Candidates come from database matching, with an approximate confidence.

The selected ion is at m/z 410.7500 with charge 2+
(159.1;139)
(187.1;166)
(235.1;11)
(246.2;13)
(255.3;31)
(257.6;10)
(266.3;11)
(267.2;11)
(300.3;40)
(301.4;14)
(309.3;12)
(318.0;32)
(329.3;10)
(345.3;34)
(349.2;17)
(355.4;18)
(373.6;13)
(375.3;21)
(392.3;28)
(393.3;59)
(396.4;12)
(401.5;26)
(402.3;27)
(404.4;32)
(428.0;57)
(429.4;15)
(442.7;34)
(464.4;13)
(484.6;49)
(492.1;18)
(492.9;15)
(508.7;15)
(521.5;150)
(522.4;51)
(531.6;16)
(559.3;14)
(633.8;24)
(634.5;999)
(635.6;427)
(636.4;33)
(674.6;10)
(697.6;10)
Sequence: EGIKVFK [75%]
Peaks accounted for:
(159.1;139) [a(2)]
(187.1;166) [b(2)]
(235.1;11) [unknown]
(246.2;13) [unknown]
(255.3;31) [unknown]
(257.6;10) [unknown]
(266.3;11) [unknown]
(267.2;11) [unknown]
(300.3;40) [b(3)]
(301.4;14) [unknown]
(309.3;12) [unknown]
(318.0;32) [y(5) 2+]
(329.3;10) [unknown]
(345.3;34) [unknown]
(349.2;17) [unknown]
(355.4;18) [unknown]
(373.6;13) [unknown]
(375.3;21) [y(3)-H2O]
(392.3;28) [unknown]
(393.3;59) [y(3)]
(396.4;12) [unknown]
(401.5;26) [unknown]
(402.3;27) [unknown]
(404.4;32) [unknown]
(428.0;57) [unknown]
(429.4;15) [unknown]
(442.7;34) [unknown]
(464.4;13) [unknown]
(484.6;49) [unknown]
(492.1;18) [unknown]
(492.9;15) [unknown]
(508.7;15) [unknown]
(521.5;150) [y(4)]
(522.4;51) [y(4) 13C]
(531.6;16) [unknown]
(559.3;14) [unknown]
(633.8;24) [unknown]
(634.5;999) [y(5)]
(635.6;427) [y(5) 13C]
(636.4;33) [unknown]
(674.6;10) [unknown]
(697.6;10) [unknown]

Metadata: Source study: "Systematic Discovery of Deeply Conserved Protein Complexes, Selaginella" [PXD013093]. Organism: Selaginella moellendorffii. The digestion used trypsin. Instrument used: Orbitrap Fusion Lumos. Expect fragment mass errors of up to 0.5 m/z.